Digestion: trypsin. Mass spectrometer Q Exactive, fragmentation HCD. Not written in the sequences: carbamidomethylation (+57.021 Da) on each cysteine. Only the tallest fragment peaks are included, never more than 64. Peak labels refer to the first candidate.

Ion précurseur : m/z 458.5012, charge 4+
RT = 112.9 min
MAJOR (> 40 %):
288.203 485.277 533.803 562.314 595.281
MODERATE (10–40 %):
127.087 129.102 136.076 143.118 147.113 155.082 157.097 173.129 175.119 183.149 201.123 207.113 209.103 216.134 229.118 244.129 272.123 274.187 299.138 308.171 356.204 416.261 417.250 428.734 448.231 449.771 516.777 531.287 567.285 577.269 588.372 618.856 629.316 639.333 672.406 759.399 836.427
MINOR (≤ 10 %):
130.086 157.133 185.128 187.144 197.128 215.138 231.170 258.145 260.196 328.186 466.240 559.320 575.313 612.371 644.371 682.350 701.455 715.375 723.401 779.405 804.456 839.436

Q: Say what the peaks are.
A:
175.119: y1 +R
288.203: y2 +I
417.250: y3 +E
428.734: y7++
485.277: y8++ +I
533.803: y9++ +P
356.204: y9+++
562.314: y10++ +G
618.856: y11++ +I
209.103: b2 +AH
308.171: b3 +V
466.240: b5 +GT
595.281: b6 +E
839.436: y7-NH3
448.231: b5-H2O
577.269: b6-H2O
567.285: a6
127.087: int. GP-CO
129.102: int. VG-CO
155.082: int. GP
157.097: int. VG
157.133: int. IA-CO
185.128: int. IA
258.145: int. VGT

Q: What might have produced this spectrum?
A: AHVGTEIGPIARPDEIR
Confidence: almost certain
Other possibilities: nothing close

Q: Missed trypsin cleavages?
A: Missed cleavages: none.

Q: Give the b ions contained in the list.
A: b2, b3, b5 and b6.

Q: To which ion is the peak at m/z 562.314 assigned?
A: m/z 562.314 = y10++; the last 10 residues (GPIARPDEIR), charge 2+.

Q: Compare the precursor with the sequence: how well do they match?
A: Calculated m/z: 458.5010; error: +0.5 ppm.